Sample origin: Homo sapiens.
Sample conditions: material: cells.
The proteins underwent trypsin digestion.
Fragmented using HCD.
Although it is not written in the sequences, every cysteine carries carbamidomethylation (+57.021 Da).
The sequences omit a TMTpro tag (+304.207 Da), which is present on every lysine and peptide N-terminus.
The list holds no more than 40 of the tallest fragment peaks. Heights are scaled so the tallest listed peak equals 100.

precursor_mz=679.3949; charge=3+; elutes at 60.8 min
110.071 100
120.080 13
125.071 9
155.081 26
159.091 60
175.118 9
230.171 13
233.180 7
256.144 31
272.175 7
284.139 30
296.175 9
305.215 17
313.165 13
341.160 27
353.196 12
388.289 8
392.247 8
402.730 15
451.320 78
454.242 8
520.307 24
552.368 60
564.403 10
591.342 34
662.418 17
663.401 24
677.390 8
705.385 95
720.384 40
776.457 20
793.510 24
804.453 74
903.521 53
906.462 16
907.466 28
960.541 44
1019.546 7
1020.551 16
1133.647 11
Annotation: b(4) at 705.385 | y(1) at 451.320 | b(5) at 804.453 | immonium W at 159.091 | y(2) at 552.368 | b(6) at 903.521 | b(7) at 960.541 | b(3) at 591.342 | PW-CO internal at 256.144 | PW internal at 284.139 | GPW internal at 341.160 | GP internal at 155.081 | y(4) at 793.510 | b(2) at 520.307 | y(3)-NH3 at 663.401 | a(5) at 776.457 | whole tag at 305.215 | y(3)-H2O at 662.418 | b(1) at 392.247 | GPWI internal at 454.242 | a(4) at 677.390
Proposed peptides:
1. SQANVVGPWIQTK	99%
Mods: only the fixed ones | Chemical formula: C80[13C]14H152N20[15N]4O25 | Explained intensity: 69% | Bonds covered: 10 of 12 | From protein: Alpha-actinin-4 (ACTN4, O43707) | Protein's organism: Homo sapiens | Measured neutral mass: 2035.163 Da